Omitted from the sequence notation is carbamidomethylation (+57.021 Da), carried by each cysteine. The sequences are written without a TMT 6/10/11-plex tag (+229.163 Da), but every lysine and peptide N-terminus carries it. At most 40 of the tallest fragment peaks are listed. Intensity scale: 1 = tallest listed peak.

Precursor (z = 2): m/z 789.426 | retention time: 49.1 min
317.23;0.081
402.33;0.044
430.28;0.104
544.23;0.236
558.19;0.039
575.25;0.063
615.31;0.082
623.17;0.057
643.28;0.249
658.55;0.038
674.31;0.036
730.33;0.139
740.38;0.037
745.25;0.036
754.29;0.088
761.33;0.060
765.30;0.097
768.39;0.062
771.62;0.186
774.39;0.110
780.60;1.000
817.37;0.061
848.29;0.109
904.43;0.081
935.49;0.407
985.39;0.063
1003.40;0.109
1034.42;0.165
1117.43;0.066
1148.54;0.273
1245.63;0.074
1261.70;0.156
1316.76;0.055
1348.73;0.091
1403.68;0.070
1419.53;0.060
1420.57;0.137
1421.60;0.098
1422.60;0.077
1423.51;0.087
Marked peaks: 575.25 (y5); 674.31 (y6); 761.33 (y7); 848.29 (y8); 935.49 (y9); 1034.42 (y10); 1148.54 (y11); 1261.70 (y12); 317.23 (b1); 430.28 (b2); 544.23 (b3); 643.28 (b4); 730.33 (b5); 817.37 (b6); 904.43 (b7); 1003.40 (b8); 1117.43 (b9); 1245.63 (b10); 1316.76 (b11); 1403.68 (b12); 558.19 (y5-NH3); 985.39 (b8-H2O); 402.33 (a2); 615.31 (a4); 780.60 (precursor-H2O++)
Peptide: SLNVSSSVNQASR, probability 0.99
Theoretical neutral mass: 1576.8372 Da | Matched intensity: 75% | Bond coverage: 12 of 12 | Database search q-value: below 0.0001

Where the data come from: The biological material was derived from Mus musculus. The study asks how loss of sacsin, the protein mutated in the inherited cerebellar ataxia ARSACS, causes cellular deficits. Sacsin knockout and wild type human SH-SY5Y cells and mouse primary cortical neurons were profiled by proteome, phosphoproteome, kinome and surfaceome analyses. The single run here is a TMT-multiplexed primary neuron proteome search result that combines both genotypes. Protease for the digest: trypsin. Fragmentation used: CID. Fragment m/z values are accurate only to about 0.5.